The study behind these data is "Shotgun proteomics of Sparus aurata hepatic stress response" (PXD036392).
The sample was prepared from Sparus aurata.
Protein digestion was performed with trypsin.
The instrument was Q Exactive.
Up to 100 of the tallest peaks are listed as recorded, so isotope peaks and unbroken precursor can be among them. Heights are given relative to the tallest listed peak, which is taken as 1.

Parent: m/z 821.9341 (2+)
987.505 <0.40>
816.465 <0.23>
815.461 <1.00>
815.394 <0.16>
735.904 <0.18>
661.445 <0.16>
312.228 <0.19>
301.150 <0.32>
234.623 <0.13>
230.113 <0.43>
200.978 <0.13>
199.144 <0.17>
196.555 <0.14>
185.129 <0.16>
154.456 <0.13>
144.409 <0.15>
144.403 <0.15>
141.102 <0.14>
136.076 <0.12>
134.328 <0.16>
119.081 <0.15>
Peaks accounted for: y7 = 815.461 | y9 +GD = 987.505 | b2 +TQ = 230.113 | b3 +A = 301.150 | internal-AI = 185.129 | y7 M+1 = 816.465
Potential peptides:
* TQAIEIGDPLLESTR (confidence 90%)
Modified residues: none | Formula: C70H119N19O26 | Monoisotopic mass: 1641.8574 Da | Bonds covered: 4 of 14 | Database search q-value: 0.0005 | Source protein: Aldehyde dehydrogenase 9 family, member A1b (aldh9a1b, A0A671UQF3) | Position in protein: 340-354 | Observed mass: 1641.854 Da | Order not fixed by the main ion series: T1-Q2, I4-I6, G7-D8, P9-R15